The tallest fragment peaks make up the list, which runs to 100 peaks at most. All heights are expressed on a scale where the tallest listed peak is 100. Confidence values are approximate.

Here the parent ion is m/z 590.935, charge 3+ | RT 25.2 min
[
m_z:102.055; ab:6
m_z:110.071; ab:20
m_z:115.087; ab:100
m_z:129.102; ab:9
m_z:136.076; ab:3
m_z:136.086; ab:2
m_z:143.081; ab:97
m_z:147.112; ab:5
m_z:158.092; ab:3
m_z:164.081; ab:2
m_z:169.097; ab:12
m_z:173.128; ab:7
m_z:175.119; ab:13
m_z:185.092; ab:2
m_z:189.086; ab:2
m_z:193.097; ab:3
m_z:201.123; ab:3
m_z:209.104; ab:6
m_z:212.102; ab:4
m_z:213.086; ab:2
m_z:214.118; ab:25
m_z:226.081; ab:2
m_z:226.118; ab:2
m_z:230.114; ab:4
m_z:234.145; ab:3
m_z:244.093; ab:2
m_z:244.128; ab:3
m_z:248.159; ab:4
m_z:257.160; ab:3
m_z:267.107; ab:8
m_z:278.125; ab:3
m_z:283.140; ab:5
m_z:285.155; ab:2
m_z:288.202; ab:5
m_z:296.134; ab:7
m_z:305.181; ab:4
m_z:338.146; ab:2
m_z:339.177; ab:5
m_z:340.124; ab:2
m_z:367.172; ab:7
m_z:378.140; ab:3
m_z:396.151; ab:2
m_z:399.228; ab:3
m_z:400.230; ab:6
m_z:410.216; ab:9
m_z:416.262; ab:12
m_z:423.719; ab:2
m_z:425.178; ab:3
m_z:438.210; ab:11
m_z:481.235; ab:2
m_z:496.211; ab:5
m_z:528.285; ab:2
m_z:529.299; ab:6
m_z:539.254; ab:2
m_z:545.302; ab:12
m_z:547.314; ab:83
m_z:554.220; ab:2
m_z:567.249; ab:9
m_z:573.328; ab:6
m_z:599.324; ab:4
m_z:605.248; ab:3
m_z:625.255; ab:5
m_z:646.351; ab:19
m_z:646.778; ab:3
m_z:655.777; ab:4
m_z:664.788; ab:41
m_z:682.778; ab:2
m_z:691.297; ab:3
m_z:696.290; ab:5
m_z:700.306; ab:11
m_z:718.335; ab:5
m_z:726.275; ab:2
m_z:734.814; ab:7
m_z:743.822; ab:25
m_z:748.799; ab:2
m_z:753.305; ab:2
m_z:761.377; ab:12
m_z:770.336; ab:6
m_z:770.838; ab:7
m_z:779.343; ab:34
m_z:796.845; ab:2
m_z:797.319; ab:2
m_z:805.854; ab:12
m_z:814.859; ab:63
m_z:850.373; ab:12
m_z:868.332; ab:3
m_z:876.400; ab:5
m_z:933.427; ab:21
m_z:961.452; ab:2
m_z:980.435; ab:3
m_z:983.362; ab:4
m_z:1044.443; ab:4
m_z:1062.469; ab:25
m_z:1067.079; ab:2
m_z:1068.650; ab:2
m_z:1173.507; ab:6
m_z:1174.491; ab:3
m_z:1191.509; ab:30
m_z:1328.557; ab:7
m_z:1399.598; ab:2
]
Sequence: AAAASAHEEGDDTEQLR
Est. probability: 0.99
Elemental formula: C70H111N23O31 | Calculated mass: 1769.7816 Da | Matched intensity: 71% | Bond coverage: 16 of 16 | Measured neutral mass: 1769.783 Da
Marked peaks:
- 115.087: a2+
- 143.081: b2+
- 814.859: y15++
- 664.788: y11++
- 779.343: y14++
- 1191.509: y10+
- 1062.469: y9+
- 743.822: y13++
- 214.118: b3+
- 933.427: y8+
- 110.071: immonium H
- 646.351: y5+
- 175.119: y1+
- 761.377: y6+
- 416.262: y3+
- 805.854: y15-H2O++
- 850.373: y16++
- 545.302: y4+
- 700.306: y12++
- 267.107: int HE
- 367.172: int ASAH
- 734.814: y13-H2O++
- 1328.557: y11+
- 770.838: y14-H2O++ isotope
- 296.134: int SAH
- 1173.507: y10-H2O+
- 102.055: immonium E
- 770.336: y14-H2O++
- 209.104: int AH
- 876.400: y7+
- 288.202: y2+
- 655.777: y11-H2O++
- 230.114: int AAS
- 212.102: int AAS-H2O
- 691.297: y12-H2O++
- 158.092: y1-NH3+
- 378.140: int HEE-H2O
- 425.178: int SAHE
- 278.125: int SAH-H2O
- 257.160: a4+
- 1174.491: y10-NH3+
- 285.155: b4+
- 338.146: int AHE
- 554.220: b12-H2O++
- 396.151: int HEE
- 1399.598: y12+

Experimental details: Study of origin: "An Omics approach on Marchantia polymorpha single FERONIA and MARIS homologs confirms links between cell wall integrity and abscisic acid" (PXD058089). The sample under study is from Marchantia polymorpha. The sample: run type: fraction series; material: thallus with rhizoids; pooled conditions: Tak-1, Tak-2, Mpfer-1, Mpmri-1; extract: strong cation exchange fractionation; fraction: SCX fraction 5. Peptides were generated by digestion with trypsin. The peptide ions were fragmented by HCD; the mass spectrometer was Q Exactive Plus.